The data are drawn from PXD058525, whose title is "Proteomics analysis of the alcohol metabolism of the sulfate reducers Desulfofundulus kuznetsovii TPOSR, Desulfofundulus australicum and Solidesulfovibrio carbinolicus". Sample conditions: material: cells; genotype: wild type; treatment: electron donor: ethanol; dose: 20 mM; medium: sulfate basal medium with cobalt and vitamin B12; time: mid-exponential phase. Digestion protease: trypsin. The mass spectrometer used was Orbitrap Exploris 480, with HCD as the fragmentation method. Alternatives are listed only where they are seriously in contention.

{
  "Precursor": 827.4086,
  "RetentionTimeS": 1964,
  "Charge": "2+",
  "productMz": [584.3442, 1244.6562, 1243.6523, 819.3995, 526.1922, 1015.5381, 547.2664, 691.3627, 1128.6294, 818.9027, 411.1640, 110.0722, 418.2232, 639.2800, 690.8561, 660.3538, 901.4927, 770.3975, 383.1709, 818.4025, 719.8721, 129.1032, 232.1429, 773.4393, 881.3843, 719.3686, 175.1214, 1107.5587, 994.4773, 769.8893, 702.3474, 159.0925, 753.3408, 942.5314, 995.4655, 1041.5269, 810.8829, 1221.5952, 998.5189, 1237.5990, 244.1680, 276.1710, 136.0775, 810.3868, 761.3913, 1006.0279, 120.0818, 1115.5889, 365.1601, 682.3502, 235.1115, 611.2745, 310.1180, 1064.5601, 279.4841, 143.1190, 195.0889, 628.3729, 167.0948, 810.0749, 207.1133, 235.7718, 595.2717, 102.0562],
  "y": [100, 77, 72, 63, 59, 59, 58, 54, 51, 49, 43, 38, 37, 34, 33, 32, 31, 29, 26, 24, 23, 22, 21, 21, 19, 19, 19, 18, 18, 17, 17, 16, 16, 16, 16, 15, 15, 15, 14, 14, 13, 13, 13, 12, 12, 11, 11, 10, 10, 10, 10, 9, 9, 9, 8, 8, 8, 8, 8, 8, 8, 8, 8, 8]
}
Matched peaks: y1 = 175.1214 | y2 = 232.1429 | y3 = 418.2232 | y4 = 547.2664 | y5 = 660.3538 | y6 = 773.4393 | y7 = 901.4927 | y8 = 1015.5381 | y9 = 1128.6294 | y10 = 1243.6523 | y11 2+ = 690.8561 | y12 2+ = 719.3686 | y13 2+ = 769.8893 | b4 = 411.1640 | b5 = 526.1922 | b6 = 639.2800 | b8 = 881.3843 | b9 = 994.4773 | b10 = 1107.5587 | y8-NH3 = 998.5189 | y11-NH3 2+ = 682.3502 | y13-NH3 2+ = 761.3913 | a4 = 383.1709 | precursor-H2O 2+ = 818.4025 | precursor-NH3 2+ = 818.9027 | internal GH-CO = 167.0948 | internal GH = 195.0889 | internal GHD = 310.1180 | Imm-E = 102.0562 | Imm-H = 110.0722 | Imm-W = 159.0925 | y11 2+ isotope = 691.3627 | y12 2+ isotope = 719.8721 | y13 2+ isotope = 770.3975 | precursor-NH3 2+ isotope = 819.3995 | y10 isotope = 1244.6562
Peptide call: DTGHDLNQLIEWGR, probability 99%
Molecular formula: C71H108N22O24
Precursor mass error: +7.2 ppm
Bonds covered: 13 of 13
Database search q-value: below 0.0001
Source protein: L-glutamate gamma-semialdehyde dehydrogenase (C3Y92_01280, A0A4V0YQD7)
Neutral mass: 1652.803 Da
Stretches of unproven order: none